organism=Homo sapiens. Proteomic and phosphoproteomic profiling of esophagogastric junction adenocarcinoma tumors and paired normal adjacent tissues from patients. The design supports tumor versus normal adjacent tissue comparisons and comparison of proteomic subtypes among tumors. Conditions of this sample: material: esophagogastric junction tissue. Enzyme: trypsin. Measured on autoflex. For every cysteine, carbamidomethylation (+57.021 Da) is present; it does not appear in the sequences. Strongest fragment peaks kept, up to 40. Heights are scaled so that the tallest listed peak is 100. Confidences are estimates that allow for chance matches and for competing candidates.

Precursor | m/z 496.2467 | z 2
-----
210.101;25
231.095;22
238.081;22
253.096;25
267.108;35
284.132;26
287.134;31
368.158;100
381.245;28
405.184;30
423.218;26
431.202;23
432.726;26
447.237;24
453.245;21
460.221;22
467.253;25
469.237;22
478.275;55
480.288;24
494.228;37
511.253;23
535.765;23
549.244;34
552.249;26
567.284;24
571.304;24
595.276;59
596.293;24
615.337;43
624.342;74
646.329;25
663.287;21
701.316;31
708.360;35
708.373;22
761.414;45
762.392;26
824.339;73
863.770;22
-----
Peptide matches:
  TEHINIHQ (prob. 98%)
Monoisotopic mass: 990.4883 Da; Precursor mass error: -9.5 ppm; Share of listed intensity explained: 42%; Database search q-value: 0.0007; Source protein: Hematopoietic lineage cell-specific protein (HCLS1, P14317); Organism: Homo sapiens; Observed mass: 990.479 Da; Peptide ends: one end was not made by the enzyme; Order not shown by the fragments: T1-E2
Fragment matches:
231.095: b2
267.108: y2-NH3
284.132: y2
368.158: b3
423.218: b7++
478.275: HINI internal
494.228: y4-NH3
511.253: y4
567.284: a5
595.276: b5
624.342: y5
708.373: b6
761.414: y6